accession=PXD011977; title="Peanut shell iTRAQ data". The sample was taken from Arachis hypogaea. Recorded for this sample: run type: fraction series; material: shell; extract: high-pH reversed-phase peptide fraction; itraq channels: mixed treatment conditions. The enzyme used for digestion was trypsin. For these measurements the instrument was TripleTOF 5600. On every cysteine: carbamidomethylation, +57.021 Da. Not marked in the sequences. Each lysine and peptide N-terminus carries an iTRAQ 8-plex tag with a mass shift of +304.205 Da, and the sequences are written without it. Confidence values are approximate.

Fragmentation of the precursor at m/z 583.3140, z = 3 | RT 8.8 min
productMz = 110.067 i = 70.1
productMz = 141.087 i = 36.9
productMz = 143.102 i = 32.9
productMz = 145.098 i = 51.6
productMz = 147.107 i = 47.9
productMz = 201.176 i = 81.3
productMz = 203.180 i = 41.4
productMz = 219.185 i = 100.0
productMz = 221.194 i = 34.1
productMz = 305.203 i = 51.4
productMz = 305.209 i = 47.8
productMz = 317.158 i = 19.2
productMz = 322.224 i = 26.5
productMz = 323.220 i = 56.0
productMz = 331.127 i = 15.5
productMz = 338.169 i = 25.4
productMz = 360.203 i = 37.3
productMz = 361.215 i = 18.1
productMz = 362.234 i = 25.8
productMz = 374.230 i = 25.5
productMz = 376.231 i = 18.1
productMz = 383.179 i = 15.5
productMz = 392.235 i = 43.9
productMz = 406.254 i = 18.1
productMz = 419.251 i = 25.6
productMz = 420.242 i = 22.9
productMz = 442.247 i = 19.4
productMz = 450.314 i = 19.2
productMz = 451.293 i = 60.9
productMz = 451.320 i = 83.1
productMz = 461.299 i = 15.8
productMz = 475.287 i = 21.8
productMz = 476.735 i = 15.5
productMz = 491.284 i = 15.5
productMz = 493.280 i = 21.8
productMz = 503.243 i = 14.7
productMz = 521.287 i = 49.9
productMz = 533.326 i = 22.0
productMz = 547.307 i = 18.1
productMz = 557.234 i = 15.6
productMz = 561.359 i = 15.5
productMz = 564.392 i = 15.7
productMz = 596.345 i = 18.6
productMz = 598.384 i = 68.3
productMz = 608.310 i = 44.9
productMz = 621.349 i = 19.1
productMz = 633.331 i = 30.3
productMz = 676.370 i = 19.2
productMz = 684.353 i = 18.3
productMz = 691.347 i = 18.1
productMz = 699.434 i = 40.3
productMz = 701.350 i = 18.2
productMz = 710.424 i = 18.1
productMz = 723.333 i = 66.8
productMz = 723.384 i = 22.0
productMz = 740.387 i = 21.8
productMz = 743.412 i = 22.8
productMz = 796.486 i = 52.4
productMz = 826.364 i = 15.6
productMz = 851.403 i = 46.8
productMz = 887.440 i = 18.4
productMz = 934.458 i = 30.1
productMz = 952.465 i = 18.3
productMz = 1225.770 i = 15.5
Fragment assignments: 451.32 y1 +K; 598.38 y2 +F; 699.43 y3 +T; 796.49 y4 +P; 521.29 b2 +SE; 608.31 b3 +S; 723.33 b4 +D; 851.40 b5 +Q; 952.47 b6 +T; 934.46 b6-H2O; 331.13 SDQ internal
What it could be:
1. SESDQTPTFK (firm)
Chemical formula: C62[13C]14H122N18[15N]2O26; Calculated mass: 1746.9250 Da; Explained intensity: 25%; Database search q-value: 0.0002; Neutral mass: 1746.920 Da